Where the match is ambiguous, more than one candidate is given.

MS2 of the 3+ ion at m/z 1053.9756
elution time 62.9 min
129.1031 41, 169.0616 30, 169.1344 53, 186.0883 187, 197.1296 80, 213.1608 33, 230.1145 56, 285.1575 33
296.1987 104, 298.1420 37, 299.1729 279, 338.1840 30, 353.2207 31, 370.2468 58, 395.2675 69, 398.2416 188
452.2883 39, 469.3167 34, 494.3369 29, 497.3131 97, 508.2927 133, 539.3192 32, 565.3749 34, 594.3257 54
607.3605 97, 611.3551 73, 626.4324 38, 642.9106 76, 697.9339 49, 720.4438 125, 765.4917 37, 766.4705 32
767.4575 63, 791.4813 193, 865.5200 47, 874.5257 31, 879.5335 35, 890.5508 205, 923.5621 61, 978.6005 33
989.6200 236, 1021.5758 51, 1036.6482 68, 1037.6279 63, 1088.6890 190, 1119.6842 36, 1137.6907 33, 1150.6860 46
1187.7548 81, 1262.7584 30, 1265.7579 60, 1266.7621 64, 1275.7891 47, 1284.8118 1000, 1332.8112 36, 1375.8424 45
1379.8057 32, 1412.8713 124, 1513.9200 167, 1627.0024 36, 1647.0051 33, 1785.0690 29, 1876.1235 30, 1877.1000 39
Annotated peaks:
y12	1284.8118
b3	299.1729
y9	989.6200
y8	890.5508
y7	791.4813
y10	1088.6890
b4	398.2416
b2	186.0883
y14	1513.9200
y4	508.2927
y6	720.4438
y13	1412.8713
PVV internal	296.1987
b5	497.3131
y5	607.3605
y11	1187.7548
PV internal	197.1296
y12++	642.9106
b6	611.3551
PVVV internal	395.2675
y24-NH3++	1266.7621
b15++	767.4575
a4	370.2468
TQ internal	230.1145
b6-NH3	594.3257
PV-CO internal	169.1344
b10	1021.5758
b17-H2O++	865.5200
b13	1375.8424
PEA internal	298.1420
y15	1627.0024
a5	469.3167
PVVVVA internal	565.3749
b16	1647.0051
LV internal	213.1608
PEALK internal	539.3192
b17++	874.5257
b2-NH3	169.0616
y2	338.1840
b12	1262.7584
PVVVV internal	494.3369
y17	1785.0690
Interpretation: GQLVVNPEALKILSAITQPVVVVAIVGLYR 0.99
Mods: none
Formula: C147H251N37O39
Calculated mass: 3158.8795 Da
Share of listed intensity explained: 83%
Cleavages seen: 21 of 29
Protein match: Guanylate-binding protein 2 (GBP2, P32456)
Taxon: Homo sapiens
Precursor neutral mass: 3158.905 Da
Order not fixed by the main ion series: G1-Q2, P7-L10, K11-I12, S14-A15, G27-L28, Y29-R30

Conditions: organism=Homo sapiens. Enzymatic digestion was performed using trypsin. The data were collected using HCD fragmentation.